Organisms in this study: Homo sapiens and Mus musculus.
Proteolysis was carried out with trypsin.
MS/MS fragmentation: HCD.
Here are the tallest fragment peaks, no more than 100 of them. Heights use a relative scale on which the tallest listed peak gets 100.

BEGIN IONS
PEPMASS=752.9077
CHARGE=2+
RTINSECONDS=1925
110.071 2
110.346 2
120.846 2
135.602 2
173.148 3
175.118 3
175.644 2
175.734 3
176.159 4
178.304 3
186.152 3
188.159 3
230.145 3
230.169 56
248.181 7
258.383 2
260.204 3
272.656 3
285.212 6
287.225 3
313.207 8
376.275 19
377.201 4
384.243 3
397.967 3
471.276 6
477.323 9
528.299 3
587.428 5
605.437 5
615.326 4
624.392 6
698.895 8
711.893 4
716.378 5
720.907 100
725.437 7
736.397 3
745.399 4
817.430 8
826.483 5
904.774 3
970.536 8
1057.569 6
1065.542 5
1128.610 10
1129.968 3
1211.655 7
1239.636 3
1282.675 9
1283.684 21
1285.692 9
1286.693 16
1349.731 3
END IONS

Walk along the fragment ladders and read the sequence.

The neutral mass is 1503.801 Da for the 2+ precursor at m/z 752.9077.

y ladder (C-terminus first), start = water + proton (19.018):
y1 376.275: +357.257 = K(+229.16)
y2 477.323: +101.048 = T
y3 624.392: +147.069 = F
y4 725.437: +101.045 = T
y5 826.483: +101.046 = T
y7 970.536: +144.053 = perhaps G + S (order unknown)
y8 1057.569: +87.033 = S
y9 1128.610: +71.041 = A
MH+ - last y ion: 376.20 = M(+15.99) with the terminal +229.16

Combined: (+229.16)-M(+15.99)AS[144.053]TTFTK(+229.16). These steps give only the mass of each gap.

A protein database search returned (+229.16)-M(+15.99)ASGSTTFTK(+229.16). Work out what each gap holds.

The gap of 144.053 is GS, calculated 144.053.
Its calculated mass is 1503.801 Da, and the precursor gives 1503.801.

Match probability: 99%
Fragment assignments: [(230.169, "whole tag"), (376.275, "y1"), (377.201, "b1"), (384.243, "b2-CH4SO"), (471.276, "b3-CH4SO"), (477.323, "y2"), (528.299, "b4-CH4SO"), (615.326, "b5-CH4SO"), (624.392, "y3"), (716.378, "b6-CH4SO"), (720.907, "parent-CH4SO++"), (725.437, "y4"), (826.483, "y5"), (970.536, "y7"), (1057.569, "y8"), (1065.542, "b9-CH4SO"), (1128.610, "y9")]